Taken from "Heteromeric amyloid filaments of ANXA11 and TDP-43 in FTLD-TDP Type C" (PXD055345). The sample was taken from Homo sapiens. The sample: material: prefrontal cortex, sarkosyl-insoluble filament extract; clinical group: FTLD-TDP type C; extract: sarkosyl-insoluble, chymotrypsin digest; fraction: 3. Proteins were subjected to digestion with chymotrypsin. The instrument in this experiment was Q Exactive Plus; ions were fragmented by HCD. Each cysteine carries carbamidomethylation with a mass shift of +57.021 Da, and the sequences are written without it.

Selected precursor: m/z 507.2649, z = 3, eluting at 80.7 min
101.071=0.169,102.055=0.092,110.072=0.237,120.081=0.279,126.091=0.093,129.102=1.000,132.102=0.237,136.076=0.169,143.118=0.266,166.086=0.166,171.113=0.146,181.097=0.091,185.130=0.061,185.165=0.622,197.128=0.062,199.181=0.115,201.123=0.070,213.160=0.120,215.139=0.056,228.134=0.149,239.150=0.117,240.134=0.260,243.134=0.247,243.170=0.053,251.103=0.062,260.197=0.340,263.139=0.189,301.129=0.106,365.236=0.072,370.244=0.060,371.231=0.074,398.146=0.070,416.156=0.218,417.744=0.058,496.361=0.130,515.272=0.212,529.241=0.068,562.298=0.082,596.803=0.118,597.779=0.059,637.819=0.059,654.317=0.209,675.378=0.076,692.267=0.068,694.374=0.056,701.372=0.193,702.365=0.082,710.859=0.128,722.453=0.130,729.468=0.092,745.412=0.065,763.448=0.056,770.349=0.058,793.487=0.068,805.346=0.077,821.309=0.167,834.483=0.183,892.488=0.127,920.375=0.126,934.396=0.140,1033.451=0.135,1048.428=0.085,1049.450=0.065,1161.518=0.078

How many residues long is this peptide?
Number of residues: 12.

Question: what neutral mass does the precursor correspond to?
M = (m/z − 1.00728) × 3 = 1518.773 Da.

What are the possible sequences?
VLDYHFEEVQKL
Reliability: 99%

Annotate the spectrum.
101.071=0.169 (imm Q),102.055=0.092 (imm E),110.072=0.237 (imm H),120.081=0.279 (imm F),126.091=0.093 (?),129.102=1.000 (?),132.102=0.237 (y1),136.076=0.169 (imm Y),143.118=0.266 (?),166.086=0.166 (?),171.113=0.146 (?),181.097=0.091 (?),185.130=0.061 (?),185.165=0.622 (a2),197.128=0.062 (?),199.181=0.115 (?),201.123=0.070 (?),213.160=0.120 (b2),215.139=0.056 (?),228.134=0.149 (?),239.150=0.117 (?),240.134=0.260 (?),243.134=0.247 (?),243.170=0.053 (y2-17),251.103=0.062 (?),260.197=0.340 (y2),263.139=0.189 (?),301.129=0.106 (?),365.236=0.072 (?),370.244=0.060 (y3-18),371.231=0.074 (y3-17),398.146=0.070 (?),416.156=0.218 (int. DYH),417.744=0.058 (?),496.361=0.130 (?),515.272=0.212 (y8^2),529.241=0.068 (int. LDYH),562.298=0.082 (?),596.803=0.118 (y9^2),597.779=0.059 (?),637.819=0.059 (?),654.317=0.209 (y10^2),675.378=0.076 (?),692.267=0.068 (?),694.374=0.056 (?),701.372=0.193 (?),702.365=0.082 (?),710.859=0.128 (y11^2),722.453=0.130 (?),729.468=0.092 (?),745.412=0.065 (y6),763.448=0.056 (?),770.349=0.058 (?),793.487=0.068 (?),805.346=0.077 (?),821.309=0.167 (?),834.483=0.183 (?),892.488=0.127 (?),920.375=0.126 (?),934.396=0.140 (?),1033.451=0.135 (?),1048.428=0.085 (?),1049.450=0.065 (?),1161.518=0.078 (?)

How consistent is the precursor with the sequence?
From the calculated m/z, 507.2646, an error of +0.7 ppm follows.

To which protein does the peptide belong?
Copine-2 (CPNE2, Q96FN4), residues 80 to 91.